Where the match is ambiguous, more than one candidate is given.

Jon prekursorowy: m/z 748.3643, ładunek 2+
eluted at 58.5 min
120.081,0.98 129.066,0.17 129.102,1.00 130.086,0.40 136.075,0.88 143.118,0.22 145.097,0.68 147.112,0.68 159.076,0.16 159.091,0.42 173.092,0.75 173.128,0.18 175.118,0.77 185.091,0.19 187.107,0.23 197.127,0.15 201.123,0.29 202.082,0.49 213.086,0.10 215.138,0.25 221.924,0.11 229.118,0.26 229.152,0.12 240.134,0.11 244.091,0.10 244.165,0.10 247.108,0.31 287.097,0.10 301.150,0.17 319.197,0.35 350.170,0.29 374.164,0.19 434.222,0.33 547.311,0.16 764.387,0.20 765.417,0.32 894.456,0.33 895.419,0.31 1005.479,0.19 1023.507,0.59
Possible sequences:
1. TASNVEEAFIN[Deamidated]TAK	0.99
Mods: deamidation on N11; Chemical formula: C64H102N16O25; Calculated monoisotopic mass: 1494.7202 Da; Share of listed intensity explained: 61%; Bond coverage: 9 of 13; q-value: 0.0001
Annotated peaks: 129.102 (y1-H2O), 120.081 (imm. F), 173.092 (b2), 145.097 (a2), 147.112 (y1), 1023.507 (y9), 202.082 (int(SN)), 130.086 (y1-NH3), 319.197 (y3), 434.222 (y4), 894.456 (y8), 765.417 (y7), 201.123 (y2-NH3), 229.118 (int(VE)), 374.164 (b4), 1005.479 (y9-H2O), 301.150 (int(SNV)), 159.076 (int(AS)), 547.311 (y5)

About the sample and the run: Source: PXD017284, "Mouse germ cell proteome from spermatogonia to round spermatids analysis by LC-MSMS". Sample: Mus musculus. Recorded for this sample: material: male germ cells; fraction: fraction 1. Proteins were subjected to digestion with trypsin. Instrument: Q Exactive HF; fragmentation: HCD.